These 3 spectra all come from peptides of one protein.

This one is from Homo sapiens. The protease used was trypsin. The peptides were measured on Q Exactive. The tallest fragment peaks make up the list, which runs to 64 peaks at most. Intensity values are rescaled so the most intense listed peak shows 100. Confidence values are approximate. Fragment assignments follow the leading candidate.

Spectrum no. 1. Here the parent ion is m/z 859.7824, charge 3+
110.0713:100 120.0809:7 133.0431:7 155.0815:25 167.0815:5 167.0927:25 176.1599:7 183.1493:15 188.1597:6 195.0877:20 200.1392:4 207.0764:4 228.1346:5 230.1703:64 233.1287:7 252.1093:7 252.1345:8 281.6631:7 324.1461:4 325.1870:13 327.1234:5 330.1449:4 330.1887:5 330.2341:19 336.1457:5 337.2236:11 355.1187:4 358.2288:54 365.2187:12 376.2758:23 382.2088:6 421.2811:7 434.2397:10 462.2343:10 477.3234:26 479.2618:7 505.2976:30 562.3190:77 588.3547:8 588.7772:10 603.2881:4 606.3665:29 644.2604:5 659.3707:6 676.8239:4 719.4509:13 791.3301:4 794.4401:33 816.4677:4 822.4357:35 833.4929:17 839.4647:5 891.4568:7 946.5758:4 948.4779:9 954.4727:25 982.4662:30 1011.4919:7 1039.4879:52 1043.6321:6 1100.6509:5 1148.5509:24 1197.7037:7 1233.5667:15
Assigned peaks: 376.2758 = y1 | 477.3234 = y2 | 606.3665 = y3 | 719.4509 = y4 | 833.4929 = y5 | 946.5758 = y6 | 1043.6321 = y7 | 1100.6509 = y8 | 1197.7037 = y9 | 358.2288 = b1 | 505.2976 = b2 | 562.3190 = b3 | 659.3707 = b4 | 822.4357 = b5 | 982.4662 = b6 | 1039.4879 = b7 | 588.7772 = b8^2 | 1233.5667 = b9 | 588.3547 = y3-18 | 816.4677 = y5-17 | 330.2341 = a1 | 794.4401 = a5 | 954.4727 = a6 | 1011.4919 = a7 | 155.0815 = internal-GP | 167.0927 = internal-GH-28 | 195.0877 = internal-GH | 200.1392 = internal-LN-28 | 228.1346 = internal-LN | 252.1093 = internal-GHG | 252.1345 = internal-PGP | 325.1870 = internal-PLN | 355.1187 = internal-C[Carbamidomethyl]GH | 365.2187 = internal-PGPL | 382.2088 = internal-GPLN | 479.2618 = internal-PGPLN | 110.0713 = imm H | 120.0809 = imm F | 133.0431 = imm C(cam) | 230.1703 = whole tag
Suggested sequence: [TMT6plex]-QFGPYC[Carbamidomethyl]GHGFPGPLNIETK[TMT6plex] [very strong]

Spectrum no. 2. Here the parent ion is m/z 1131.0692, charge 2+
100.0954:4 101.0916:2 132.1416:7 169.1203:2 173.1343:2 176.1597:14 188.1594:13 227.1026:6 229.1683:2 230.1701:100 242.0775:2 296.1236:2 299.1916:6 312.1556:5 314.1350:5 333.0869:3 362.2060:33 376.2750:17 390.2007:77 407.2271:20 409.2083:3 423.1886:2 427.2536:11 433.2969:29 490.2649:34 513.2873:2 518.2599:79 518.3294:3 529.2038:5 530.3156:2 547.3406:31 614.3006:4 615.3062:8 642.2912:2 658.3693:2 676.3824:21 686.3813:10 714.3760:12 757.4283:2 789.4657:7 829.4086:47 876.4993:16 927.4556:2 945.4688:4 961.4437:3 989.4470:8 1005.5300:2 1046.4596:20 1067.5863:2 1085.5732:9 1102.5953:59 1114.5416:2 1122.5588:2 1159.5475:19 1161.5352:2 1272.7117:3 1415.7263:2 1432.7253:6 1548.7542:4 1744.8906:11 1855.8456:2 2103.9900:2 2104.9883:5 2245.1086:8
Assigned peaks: 376.2750 = y1 | 433.2969 = y2 | 547.3406 = y3 | 676.3824 = y4 | 789.4657 = y5 | 876.4993 = y6 | 1102.5953 = y8 | 1432.7253 = y11 | 390.2007 = b1 | 518.2599 = b2 | 615.3062 = b3 | 714.3760 = b4 | 829.4086 = b5 | 989.4470 = b6 | 1046.4596 = b7 | 1159.5475 = b8 | 530.3156 = y3-17 | 658.3693 = y4-18 | 1085.5732 = y8-17 | 362.2060 = a1 | 490.2649 = a2 | 686.3813 = a4 | 961.4437 = a6 | 1122.5588 = parent-17^2 | 227.1026 = internal-PE | 296.1236 = internal-PES-18 | 312.1556 = internal-PVD | 314.1350 = internal-PES | 333.0869 = internal-DC[Carbamidomethyl]G | 529.2038 = internal-PVDC[Carbamidomethyl]G | 642.2912 = internal-PVDC[Carbamidomethyl]GI | 230.1701 = whole tag
Suggested sequence: [TMT6plex]-C[Carbamidomethyl]QPVDC[Carbamidomethyl]GIPESIENGK[TMT6plex] [very strong]

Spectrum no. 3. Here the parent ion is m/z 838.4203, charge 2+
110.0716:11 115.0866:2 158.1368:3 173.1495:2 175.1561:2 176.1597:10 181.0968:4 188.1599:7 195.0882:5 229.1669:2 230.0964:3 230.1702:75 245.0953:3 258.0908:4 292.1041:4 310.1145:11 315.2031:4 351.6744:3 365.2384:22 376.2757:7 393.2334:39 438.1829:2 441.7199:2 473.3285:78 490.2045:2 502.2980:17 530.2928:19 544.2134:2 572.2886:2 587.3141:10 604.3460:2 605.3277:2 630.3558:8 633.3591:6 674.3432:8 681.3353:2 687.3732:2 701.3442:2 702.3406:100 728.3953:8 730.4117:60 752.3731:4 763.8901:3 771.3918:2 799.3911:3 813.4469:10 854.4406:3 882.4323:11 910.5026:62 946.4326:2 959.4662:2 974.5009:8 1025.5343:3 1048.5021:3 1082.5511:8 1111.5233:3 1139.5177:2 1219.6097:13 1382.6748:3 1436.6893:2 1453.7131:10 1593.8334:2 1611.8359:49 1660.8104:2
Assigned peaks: 376.2757 = y1 | 473.3285 = y2 | 633.3591 = y3 | 730.4117 = y4 | 974.5009 = y6 | 393.2334 = b1 | 530.2928 = b2 | 587.3141 = b3 | 702.3406 = b4 | 799.3911 = b5 | 946.4326 = b6 | 813.4469 = y5-64 | 910.5026 = y6-64 | 1025.5343 = y7-64 | 1082.5511 = y8-64 | 1219.6097 = y9-64 | 882.4323 = b6-64 | 1139.5177 = b8-64 | 365.2384 = a1 | 502.2980 = a2 | 674.3432 = a4 | 195.0882 = internal-HG | 230.0964 = internal-PC[Carbamidomethyl]-28 | 245.0953 = internal-PM[Oxidation] | 258.0908 = internal-PC[Carbamidomethyl] | 310.1145 = internal-HGD | 110.0716 = imm H | 230.1702 = whole tag
Suggested sequence: [TMT6plex]-YHGDPM[Oxidation]PC[Carbamidomethyl]PK[TMT6plex] [very strong]

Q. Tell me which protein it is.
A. Complement C1s subcomponent (C1S, P09871).

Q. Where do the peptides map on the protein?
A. QFGPYCGHGFPGPLNIETK (246-264), YHGDPMPCPK (287-296), CQPVDCGIPESIENGK (354-369).

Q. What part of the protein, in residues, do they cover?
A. 45 of 688 residues, which is 7%.